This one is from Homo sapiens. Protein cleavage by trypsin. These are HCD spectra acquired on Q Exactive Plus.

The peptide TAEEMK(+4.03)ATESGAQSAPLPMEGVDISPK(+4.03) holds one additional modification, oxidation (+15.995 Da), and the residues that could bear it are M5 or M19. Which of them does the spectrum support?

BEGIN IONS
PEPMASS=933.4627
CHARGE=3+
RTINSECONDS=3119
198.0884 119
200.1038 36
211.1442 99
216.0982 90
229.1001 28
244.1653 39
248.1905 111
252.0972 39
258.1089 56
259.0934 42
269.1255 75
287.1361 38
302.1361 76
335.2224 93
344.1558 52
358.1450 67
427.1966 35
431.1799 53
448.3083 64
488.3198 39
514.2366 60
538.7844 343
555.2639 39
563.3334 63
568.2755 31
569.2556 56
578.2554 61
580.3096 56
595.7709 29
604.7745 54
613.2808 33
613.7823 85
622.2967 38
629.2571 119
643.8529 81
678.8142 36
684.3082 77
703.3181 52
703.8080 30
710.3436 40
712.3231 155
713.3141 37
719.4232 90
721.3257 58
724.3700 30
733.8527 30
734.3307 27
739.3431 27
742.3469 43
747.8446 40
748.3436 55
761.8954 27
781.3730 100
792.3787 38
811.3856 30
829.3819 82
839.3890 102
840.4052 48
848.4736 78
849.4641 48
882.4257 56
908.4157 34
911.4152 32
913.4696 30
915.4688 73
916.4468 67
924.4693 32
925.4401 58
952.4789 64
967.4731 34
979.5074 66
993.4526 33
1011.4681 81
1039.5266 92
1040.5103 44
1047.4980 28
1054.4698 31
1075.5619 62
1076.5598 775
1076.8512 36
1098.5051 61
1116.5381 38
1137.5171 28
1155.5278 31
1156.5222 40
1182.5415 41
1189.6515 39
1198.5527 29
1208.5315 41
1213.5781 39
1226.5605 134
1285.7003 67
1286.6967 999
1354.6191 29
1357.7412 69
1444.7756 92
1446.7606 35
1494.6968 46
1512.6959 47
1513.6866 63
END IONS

The modification is placed on M5, which gives TAEEM(+15.99)K(+4.03)ATESGAQSAPLPMEGVDISPK(+4.03). The signal assigned to y10(2+) at 538.7844, y10 at 1076.5598 and y12 at 1286.6967 is compatible with M5 and not with M19.

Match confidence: 0.99
Assigned peaks:
198.09 internal-QS-H2O
200.10 internal-AQ
211.14 internal-PL
216.10 internal-QS
229.10 internal-PM
248.19 y2
259.09 internal-EE
269.13 internal-AQS-H2O
287.14 internal-AQS
302.14 b3
335.22 y3
344.16 internal-SGAQ
358.15 internal-PME
431.18 b4
448.31 y4
514.24 internal-PMEGV
538.78 y10(2+)
563.33 y5
569.26 b11-H2O(2+)
578.26 b11(2+)
604.77 b12-H2O(2+)
613.78 b12(2+)
643.85 y12(2+)
710.34 b6
712.32 b14-H2O(2+)
719.42 y7
721.33 b14(2+)
747.84 b15-H2O(2+)
748.34 b15-NH3(2+)
781.37 b7
848.47 y8
882.43 b8
979.51 y9
993.45 b9-H2O
1011.47 b9
1076.56 y10
1098.51 b10
1137.52 b11-H2O
1155.53 b11
1156.52 b11+i
1189.65 y11
1208.53 b12-H2O
1226.56 b12
1286.70 y12
1354.62 b13
1357.74 y13
1444.78 y14
1494.70 b15-H2O
1512.70 b15
1513.69 b15+i